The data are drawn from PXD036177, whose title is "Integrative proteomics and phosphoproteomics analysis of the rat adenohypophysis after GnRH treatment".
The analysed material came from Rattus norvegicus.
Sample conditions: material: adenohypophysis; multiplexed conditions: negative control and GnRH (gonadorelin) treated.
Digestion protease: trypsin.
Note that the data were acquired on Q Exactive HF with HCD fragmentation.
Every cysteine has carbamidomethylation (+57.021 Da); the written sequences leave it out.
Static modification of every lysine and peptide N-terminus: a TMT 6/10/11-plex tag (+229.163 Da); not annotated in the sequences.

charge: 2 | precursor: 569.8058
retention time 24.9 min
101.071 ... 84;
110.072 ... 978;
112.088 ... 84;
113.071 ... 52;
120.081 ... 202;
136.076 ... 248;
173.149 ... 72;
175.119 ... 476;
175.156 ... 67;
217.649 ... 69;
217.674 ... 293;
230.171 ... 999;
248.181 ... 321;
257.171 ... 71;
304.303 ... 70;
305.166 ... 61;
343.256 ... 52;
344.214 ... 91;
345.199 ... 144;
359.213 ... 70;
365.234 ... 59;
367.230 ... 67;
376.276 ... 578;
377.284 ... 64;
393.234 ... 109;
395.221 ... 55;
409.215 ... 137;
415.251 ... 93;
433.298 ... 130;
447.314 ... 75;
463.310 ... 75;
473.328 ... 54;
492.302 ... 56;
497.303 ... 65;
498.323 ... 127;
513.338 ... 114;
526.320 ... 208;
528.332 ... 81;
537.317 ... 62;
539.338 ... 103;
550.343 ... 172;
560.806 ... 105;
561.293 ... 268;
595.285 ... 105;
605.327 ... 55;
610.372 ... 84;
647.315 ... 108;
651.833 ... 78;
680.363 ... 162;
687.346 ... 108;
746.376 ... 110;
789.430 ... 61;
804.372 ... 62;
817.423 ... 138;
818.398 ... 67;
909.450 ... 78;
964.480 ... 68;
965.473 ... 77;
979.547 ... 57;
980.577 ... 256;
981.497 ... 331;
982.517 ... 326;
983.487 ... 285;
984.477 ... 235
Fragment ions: 175.119 = y1+ +R, 647.315 = y5+, 746.376 = y6+ +V, 393.234 = b1+ +Y, 492.302 = b2+ +V, 680.363 = b4+ +MG, 817.423 = b5+ +H, 409.215 = b5++, 605.327 = b3-H2O+, 789.430 = a5+, 560.806 = precursor-H2O++, 561.293 = precursor-NH3++, 110.072 = imm. H, 112.088 = imm. R-NH3, 120.081 = imm. F, 136.076 = imm. Y, 230.171 = intact tag
Top candidate: YVMGHFR - fairly confident
PTMs: only the fixed ones; Calculated monoisotopic mass: 1137.5956 Da; Mass error: +1.2 ppm; Bond coverage: 5 of 6; Residues the ladder does not order: M3-G4